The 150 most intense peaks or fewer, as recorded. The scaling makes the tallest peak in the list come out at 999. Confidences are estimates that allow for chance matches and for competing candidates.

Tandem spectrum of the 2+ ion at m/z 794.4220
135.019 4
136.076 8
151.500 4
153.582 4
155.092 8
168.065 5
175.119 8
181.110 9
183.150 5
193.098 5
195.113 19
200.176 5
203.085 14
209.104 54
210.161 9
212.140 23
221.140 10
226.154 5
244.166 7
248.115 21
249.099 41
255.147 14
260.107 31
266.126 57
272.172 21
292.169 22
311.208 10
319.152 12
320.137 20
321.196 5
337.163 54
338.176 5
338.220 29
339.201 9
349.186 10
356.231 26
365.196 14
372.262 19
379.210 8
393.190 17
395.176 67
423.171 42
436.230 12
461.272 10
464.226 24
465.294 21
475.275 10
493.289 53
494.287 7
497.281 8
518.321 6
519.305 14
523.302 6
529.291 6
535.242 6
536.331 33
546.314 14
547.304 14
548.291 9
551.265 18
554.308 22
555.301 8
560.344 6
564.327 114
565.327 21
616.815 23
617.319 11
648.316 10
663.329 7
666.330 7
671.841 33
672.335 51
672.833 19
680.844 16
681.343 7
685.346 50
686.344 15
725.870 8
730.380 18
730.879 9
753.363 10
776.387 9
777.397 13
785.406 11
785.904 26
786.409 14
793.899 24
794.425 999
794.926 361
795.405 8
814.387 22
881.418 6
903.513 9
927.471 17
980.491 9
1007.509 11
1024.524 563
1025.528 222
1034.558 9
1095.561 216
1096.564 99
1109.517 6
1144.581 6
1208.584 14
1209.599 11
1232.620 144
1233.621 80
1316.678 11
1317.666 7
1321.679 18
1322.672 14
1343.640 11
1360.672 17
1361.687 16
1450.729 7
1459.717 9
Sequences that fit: {"KVQHAPLEMGPQPR": "99%"}
Mods: none | Mass error: -3.6 ppm | Bonds covered: 12 of 13 | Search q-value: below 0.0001 | From protein: S-arrestin (SAG, P10523) | Protein positions: 180-193 | Taxon: Homo sapiens | Residues the ladder does not order: P11-Q12
Ions assigned:
  175.119 y1
  272.172 y2
  497.281 y4
  554.308 y5
  685.346 y6
  814.387 y7
  927.471 y8
  1024.524 y9
  1095.561 y10
  548.291 y10 2+
  1232.620 y11
  616.815 y11 2+
  1360.672 y12
  680.844 y12 2+
  730.380 y13 2+
  356.231 b3
  493.289 b4
  564.327 b5
  903.513 b8
  1034.558 b9
  1316.678 b12
  255.147 y2-NH3
  1007.509 y9-NH3
  1343.640 y12-NH3
  671.841 y12-H2O 2+
  672.335 y12-NH3 2+
  210.161 b2-H2O
  338.220 b3-H2O
  339.201 b3-NH3
  475.275 b4-H2O
  546.314 b5-H2O
  547.304 b5-NH3
  200.176 a2
  465.294 a4
  536.331 a5
  785.904 parent-NH3 2+
  794.425 parent 2+
  181.110 internal HA-CO
  209.104 internal HA
  266.126 internal QH
  337.163 internal QHA
  365.196 internal VQH
  436.230 internal VQHA
  565.327 b5 isotope
  617.319 y11 2+ isotope
  672.833 y12-NH3 2+ isotope
  681.343 y12 2+ isotope
  686.344 y6 isotope
  730.879 y13 2+ isotope
  786.409 parent-NH3 2+ isotope
  794.926 parent 2+ isotope
  1025.528 y9 isotope
  1096.564 y10 isotope
  1233.621 y11 isotope

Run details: Sample organism: Homo sapiens. Recorded for this sample: material: retinal pigment epithelium, organelle-enriched fraction; clinical group: no AMD (Minnesota Grading System stage 1). The enzyme used for digestion was trypsin. Instrument | Orbitrap Fusion Lumos.